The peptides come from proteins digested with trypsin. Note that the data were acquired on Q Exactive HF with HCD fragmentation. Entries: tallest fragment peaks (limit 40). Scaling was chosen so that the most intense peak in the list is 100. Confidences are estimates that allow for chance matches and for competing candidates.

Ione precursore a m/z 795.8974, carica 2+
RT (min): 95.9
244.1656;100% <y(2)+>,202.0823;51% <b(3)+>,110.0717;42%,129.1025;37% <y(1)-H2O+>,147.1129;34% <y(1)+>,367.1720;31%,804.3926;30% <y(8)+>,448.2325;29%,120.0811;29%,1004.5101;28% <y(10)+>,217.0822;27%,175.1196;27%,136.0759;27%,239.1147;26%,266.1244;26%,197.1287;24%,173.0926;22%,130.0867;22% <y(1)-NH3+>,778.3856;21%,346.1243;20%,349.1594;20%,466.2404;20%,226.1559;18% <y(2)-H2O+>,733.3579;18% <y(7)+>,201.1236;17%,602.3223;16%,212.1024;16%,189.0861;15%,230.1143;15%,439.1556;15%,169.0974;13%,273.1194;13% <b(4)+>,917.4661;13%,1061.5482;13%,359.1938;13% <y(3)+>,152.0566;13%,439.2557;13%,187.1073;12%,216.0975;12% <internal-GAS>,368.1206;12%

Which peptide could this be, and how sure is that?
SGGASNLSIAMSGVDPK, 99%

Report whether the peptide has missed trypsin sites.
None present.

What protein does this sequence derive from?
MFS domain-containing protein (mct-4, H2L0E6, Caenorhabditis elegans), residues 390 to 406.

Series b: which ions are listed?
b3 and b4.